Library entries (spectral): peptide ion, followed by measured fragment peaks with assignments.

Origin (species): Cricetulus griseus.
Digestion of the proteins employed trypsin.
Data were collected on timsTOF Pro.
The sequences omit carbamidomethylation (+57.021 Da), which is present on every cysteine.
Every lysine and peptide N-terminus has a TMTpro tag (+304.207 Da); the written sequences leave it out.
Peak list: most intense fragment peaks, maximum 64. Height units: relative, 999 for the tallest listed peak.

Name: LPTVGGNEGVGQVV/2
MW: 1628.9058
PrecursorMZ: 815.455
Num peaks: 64
101.0720 63 immonium Q
110.0770 54
136.0740 85
141.0690 56
167.0770 90
169.0790 163
171.1200 102
186.0900 188
197.1000 64
201.1250 52
238.0840 61
240.1280 55
253.2390 617
255.2500 847
257.2420 999
259.2640 890
263.2740 881
265.2840 805
313.1100 229
317.1480 52
365.2150 169
367.1520 72
397.1810 60
399.2440 58
418.3010 310 b1
537.3050 61
557.2940 63
571.3340 68
591.3270 67
598.3990 88 b3-18
616.3970 277 b3
682.3510 65
687.3970 80
715.4690 227 b4
718.3980 143
749.3710 70
772.4880 154 b5
808.4620 68
817.4480 73
821.4470 72
829.5100 227 b6
831.4950 110
921.5280 56
925.5050 86
943.5530 239 b7
959.5630 58
1072.6010 367 b8
1083.5861 57
1085.5480 104
1112.6150 195
1129.6100 308 b9
1144.6670 86
1228.6820 190 b10
1269.6890 96
1284.7260 82
1285.7080 55 b11
1309.6530 78
1367.7290 63
1395.7610 162 b12-18
1512.8940 159
1610.8790 57
1611.8820 89
1628.8740 419
1630.8580 117
Probability correct: 99%